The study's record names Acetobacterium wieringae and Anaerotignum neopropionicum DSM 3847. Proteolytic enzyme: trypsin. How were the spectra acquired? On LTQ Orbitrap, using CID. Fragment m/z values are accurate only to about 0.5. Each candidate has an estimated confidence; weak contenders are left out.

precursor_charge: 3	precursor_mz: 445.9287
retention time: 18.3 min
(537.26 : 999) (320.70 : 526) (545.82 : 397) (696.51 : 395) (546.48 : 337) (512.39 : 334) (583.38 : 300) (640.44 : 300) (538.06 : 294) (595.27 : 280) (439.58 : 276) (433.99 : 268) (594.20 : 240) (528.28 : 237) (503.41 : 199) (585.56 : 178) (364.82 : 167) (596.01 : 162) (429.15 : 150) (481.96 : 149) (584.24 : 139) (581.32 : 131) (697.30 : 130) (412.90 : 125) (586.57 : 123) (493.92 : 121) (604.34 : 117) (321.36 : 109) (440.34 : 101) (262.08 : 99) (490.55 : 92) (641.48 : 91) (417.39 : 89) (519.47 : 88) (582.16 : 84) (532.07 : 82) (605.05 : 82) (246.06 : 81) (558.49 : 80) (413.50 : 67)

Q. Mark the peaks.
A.
503.41,y_4
640.44,y_5 +H
320.70,y_5²⁺
412.90,y_7²⁺ +AI
512.39,b_4
583.38,b_5 +A
696.51,b_6 +I
417.39,b_7²⁺ +H
481.96,b_8²⁺ +E
545.82,b_9²⁺ +Q
584.24,b_5 isotope
641.48,y_5 isotope

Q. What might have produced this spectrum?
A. RIIEAIHEQVK
ID confidence: 0.99

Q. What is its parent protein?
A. Uncharacterized protein (ACWI_08280, A0A1F2PK20, Acetobacterium wieringae), residues 5 to 15.

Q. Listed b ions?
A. b4, b5, b6, b7, b8 and b9.

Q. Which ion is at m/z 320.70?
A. m/z: 320.70 | Ion: y_5²⁺ | Description: the last 5 residues (HEQVK), charge 2+